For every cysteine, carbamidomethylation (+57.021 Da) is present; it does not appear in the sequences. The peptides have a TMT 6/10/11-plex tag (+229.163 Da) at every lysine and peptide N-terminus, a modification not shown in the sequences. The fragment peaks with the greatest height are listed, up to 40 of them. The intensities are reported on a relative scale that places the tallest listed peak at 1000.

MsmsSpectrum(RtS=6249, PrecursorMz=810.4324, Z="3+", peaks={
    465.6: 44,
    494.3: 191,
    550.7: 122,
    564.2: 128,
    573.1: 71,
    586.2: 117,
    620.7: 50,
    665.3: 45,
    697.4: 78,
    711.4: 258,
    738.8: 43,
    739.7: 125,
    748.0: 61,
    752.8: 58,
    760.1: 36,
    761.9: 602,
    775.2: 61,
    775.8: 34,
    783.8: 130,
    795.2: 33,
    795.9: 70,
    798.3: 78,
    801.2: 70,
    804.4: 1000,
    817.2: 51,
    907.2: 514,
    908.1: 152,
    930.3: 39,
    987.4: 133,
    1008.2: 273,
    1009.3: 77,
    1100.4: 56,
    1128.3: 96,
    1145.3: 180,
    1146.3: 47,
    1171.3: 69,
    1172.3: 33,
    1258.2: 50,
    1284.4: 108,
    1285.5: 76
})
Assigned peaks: {"907.2": "y7", "1008.2": "y8 +T", "1145.3": "y9 +H", "573.1": "y9 2+", "1258.2": "y10 +L", "665.3": "y11 2+ +A", "760.1": "b6", "817.2": "b7 +G", "930.3": "b8 +L", "987.4": "b9 +G", "1100.4": "b10 +I", "550.7": "b10 2+", "1171.3": "b11 +A", "586.2": "b11 2+", "1284.4": "b12 +L", "711.4": "b13 2+ +H", "761.9": "b14 2+ +T", "620.7": "y10-H2O 2+", "752.8": "b14-H2O 2+", "801.2": "b15-H2O 2+", "494.3": "b9 2+ or y13-H2O 3+", "1128.3": "y9-NH3 or b20 2+", "804.4": "precursor-H2O 3+", "908.1": "y7 M+1", "1009.3": "y8 M+1", "1146.3": "y9 M+1", "1172.3": "b11 M+1", "1285.5": "b12 M+1"}
Potential peptides:
1) DSGSALGLGIALHTPCYAQIR	0.99
Molecular formula: C103[13C]4H174N29[15N]O32S | Error: +0.7 ppm | Explained intensity: 84% | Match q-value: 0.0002 | Source protein: Glucose-6-phosphatase 3 (G6pc3, Q6NSQ9) | Taxon: Mus musculus | Measured neutral mass: 2428.275 Da

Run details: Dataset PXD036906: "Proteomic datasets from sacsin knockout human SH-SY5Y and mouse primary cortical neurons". This one is from Mus musculus. For digestion, trypsin was used. The spectra were recorded with CID fragmentation. Low-resolution MS/MS; allow 0.5 m/z on fragment masses.